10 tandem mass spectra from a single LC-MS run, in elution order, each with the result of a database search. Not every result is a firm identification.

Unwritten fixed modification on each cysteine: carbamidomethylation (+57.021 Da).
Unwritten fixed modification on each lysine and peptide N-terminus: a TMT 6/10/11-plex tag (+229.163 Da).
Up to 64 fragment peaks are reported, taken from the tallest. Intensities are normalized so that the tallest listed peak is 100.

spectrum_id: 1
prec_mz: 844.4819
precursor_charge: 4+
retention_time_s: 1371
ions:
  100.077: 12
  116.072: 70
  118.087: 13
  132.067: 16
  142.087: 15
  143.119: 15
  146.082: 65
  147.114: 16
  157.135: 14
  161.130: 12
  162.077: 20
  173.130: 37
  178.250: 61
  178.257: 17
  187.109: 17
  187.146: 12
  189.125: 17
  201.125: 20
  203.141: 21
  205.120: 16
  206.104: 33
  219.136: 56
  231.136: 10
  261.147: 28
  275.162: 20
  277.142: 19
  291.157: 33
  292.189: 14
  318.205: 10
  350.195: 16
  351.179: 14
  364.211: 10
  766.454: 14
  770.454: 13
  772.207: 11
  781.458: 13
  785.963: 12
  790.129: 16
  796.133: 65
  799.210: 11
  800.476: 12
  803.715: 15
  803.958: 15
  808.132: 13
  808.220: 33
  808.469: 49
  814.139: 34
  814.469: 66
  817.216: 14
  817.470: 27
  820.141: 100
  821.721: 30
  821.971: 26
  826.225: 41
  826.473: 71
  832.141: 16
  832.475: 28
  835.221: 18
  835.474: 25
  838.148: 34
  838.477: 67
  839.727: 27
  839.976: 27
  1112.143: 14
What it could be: no peptide assigned

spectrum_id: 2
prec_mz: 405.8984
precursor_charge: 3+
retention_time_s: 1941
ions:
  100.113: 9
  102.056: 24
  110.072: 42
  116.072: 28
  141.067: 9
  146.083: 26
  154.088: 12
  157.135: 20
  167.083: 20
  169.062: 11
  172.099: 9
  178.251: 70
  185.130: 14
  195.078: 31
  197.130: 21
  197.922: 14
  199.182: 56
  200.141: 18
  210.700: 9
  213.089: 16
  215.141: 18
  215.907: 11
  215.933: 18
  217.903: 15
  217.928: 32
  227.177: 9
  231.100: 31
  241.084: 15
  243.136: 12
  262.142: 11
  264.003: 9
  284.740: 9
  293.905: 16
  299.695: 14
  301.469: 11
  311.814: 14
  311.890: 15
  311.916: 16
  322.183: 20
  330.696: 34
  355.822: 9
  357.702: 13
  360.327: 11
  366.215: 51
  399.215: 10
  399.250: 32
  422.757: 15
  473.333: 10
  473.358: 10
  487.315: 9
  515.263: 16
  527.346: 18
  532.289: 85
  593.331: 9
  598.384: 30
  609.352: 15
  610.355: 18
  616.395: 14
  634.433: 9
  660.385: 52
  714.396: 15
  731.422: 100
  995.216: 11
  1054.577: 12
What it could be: unassigned

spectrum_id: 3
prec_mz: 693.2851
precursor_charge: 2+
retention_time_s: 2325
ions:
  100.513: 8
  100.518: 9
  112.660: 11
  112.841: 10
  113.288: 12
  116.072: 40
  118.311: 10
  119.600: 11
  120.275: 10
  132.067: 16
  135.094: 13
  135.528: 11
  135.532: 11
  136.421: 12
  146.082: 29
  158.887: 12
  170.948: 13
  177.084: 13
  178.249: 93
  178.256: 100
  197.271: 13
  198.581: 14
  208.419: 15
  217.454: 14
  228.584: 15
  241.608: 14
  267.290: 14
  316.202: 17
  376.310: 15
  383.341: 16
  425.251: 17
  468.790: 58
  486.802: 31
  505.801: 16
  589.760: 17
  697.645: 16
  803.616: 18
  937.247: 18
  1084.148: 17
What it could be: not identified

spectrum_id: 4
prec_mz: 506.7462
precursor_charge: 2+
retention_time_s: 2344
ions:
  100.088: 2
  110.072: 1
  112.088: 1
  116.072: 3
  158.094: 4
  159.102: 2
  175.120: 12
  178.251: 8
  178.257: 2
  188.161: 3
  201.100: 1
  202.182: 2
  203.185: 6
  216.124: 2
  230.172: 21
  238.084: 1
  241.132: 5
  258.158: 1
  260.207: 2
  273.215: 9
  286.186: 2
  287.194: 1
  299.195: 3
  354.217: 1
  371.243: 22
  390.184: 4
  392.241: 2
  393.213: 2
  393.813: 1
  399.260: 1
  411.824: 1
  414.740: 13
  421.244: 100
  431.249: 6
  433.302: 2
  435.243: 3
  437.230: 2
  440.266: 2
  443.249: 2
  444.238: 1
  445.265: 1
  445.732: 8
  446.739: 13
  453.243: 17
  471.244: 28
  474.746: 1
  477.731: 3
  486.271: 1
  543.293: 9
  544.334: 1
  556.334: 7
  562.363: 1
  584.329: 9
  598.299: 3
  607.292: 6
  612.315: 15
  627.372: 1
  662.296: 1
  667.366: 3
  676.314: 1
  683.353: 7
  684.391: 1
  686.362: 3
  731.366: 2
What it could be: no peptide assigned

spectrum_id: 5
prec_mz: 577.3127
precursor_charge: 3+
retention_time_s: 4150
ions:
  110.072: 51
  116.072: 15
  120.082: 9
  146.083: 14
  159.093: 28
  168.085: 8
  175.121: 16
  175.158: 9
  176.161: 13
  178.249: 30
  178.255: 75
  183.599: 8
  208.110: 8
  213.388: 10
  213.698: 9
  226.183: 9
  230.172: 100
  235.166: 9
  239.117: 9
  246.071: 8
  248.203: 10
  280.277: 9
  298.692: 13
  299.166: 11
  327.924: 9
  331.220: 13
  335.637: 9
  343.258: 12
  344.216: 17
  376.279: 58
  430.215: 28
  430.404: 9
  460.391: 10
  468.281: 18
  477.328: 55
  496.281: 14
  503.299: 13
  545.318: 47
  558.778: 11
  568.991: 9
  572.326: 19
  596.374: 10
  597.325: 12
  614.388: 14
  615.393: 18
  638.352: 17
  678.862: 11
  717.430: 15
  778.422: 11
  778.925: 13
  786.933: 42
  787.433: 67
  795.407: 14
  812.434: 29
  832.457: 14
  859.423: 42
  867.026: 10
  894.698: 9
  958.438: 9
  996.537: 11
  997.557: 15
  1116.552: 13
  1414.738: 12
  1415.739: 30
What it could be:
* THEFDWAHTK, strong, 95%
Mods: only the fixed ones
Marked peaks: 376.279: y1, 477.328: y2, 614.388: y3, 331.220: b1, 468.281: b2, 597.325: b3, 299.166: b3 2+, 859.423: b5, 430.215: b5 2+, 558.778: b7 2+, 596.374: y3-H2O, 298.692: y3-H2O 2+, 110.072: Imm-H, 120.082: Imm-F, 159.093: Imm-W, 230.172: cleaved tag

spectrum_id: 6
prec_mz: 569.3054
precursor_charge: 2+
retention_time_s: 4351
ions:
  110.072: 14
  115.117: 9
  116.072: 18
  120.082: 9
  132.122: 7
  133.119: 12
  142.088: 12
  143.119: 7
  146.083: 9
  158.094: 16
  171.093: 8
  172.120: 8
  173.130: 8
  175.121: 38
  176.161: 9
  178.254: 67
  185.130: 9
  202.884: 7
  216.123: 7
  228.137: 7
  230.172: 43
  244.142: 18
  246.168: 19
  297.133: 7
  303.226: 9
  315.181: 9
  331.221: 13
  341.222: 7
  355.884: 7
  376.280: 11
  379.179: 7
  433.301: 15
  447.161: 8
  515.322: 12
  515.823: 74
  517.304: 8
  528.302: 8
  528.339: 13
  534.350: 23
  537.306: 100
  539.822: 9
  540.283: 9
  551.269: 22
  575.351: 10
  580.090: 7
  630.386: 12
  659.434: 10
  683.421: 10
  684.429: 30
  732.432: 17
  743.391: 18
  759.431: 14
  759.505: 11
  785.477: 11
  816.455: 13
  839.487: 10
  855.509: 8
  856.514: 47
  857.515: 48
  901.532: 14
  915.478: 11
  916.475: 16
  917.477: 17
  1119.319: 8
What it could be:
* TWLEGM(+15.99)R, moderate, 80%
Marked peaks: 175.121: y1, 379.179: y3, 331.221: b1, 517.304: b2, 630.386: b3, 759.431: b4, 816.455: b5, 158.094: y1-NH3, 315.181: y3-CH4SO, 743.391: y6-CH4SO, 303.226: a1, 537.306: precursor-CH4SO 2+, 230.172: cleaved tag

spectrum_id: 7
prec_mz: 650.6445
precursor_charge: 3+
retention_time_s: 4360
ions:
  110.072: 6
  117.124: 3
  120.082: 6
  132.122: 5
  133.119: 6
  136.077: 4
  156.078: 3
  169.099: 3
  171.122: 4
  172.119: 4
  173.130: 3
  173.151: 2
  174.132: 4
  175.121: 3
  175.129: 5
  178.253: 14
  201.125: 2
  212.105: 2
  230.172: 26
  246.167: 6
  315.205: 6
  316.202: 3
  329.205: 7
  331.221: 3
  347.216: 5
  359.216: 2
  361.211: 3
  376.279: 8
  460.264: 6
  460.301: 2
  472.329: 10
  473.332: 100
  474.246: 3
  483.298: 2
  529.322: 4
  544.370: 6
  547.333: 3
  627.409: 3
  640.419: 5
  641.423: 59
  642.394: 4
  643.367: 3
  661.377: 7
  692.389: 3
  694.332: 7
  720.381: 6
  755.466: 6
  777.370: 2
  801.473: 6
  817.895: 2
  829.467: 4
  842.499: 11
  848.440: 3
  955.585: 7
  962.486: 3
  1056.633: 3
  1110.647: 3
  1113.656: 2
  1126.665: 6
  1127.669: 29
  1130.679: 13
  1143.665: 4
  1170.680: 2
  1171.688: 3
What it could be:
* ETPYAGNFM(+15.99)GYGQNR, moderate, 80%
Marked peaks: 175.121: y1, 474.246: y4, 694.332: y6, 359.216: b1, 460.264: b2, 720.381: b4, 848.440: b6, 962.486: b7, 777.370: y7-CH4SO, 331.221: a1, 529.322: a3, 692.389: a4, 120.082: Imm-F, 136.077: Imm-Y, 230.172: cleaved tag

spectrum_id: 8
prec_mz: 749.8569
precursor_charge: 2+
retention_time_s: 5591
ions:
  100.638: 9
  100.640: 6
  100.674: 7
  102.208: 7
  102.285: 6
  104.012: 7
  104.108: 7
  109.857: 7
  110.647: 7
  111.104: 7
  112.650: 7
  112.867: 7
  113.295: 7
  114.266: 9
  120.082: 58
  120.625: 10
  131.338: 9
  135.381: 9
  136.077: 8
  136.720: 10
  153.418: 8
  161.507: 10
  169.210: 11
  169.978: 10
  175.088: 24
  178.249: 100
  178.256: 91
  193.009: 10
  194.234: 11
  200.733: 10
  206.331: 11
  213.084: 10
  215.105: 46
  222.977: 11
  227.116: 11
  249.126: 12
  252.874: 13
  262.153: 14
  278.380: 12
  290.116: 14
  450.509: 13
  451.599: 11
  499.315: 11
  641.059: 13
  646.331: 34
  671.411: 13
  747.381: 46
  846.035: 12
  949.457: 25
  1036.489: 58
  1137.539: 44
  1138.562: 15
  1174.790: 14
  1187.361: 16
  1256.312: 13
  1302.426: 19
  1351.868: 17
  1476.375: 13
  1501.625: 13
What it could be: no confident match

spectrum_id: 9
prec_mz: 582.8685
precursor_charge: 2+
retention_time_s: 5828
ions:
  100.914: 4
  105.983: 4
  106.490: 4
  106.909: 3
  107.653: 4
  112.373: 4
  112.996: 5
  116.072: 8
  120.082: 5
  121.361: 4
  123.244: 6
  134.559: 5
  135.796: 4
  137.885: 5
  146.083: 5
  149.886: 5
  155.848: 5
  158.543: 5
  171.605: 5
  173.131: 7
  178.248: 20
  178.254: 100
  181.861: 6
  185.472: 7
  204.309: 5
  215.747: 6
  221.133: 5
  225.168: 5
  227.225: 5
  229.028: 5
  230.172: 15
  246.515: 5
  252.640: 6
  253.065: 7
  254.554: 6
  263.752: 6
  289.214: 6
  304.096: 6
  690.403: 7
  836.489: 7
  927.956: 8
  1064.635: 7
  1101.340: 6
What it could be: none found

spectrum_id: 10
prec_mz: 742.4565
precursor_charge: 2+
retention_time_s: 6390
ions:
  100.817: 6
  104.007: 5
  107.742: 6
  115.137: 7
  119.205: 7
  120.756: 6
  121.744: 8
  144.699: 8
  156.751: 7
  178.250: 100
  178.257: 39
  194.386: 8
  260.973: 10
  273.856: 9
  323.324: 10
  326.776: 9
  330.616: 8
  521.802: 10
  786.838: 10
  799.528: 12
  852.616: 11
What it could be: none found

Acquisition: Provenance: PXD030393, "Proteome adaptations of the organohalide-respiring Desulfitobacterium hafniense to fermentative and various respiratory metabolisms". The sample was obtained from Desulfitobacterium hafniense DCB-2. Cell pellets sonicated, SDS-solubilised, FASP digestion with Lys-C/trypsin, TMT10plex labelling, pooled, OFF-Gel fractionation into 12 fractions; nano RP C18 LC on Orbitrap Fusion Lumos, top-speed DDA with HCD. Conditions of this sample: strain: DCB-2; material: cells; extract: OFF-Gel peptide fraction; fraction: 08. Proteolytic enzyme: trypsin. Acquisition: HCD on Orbitrap Fusion Lumos.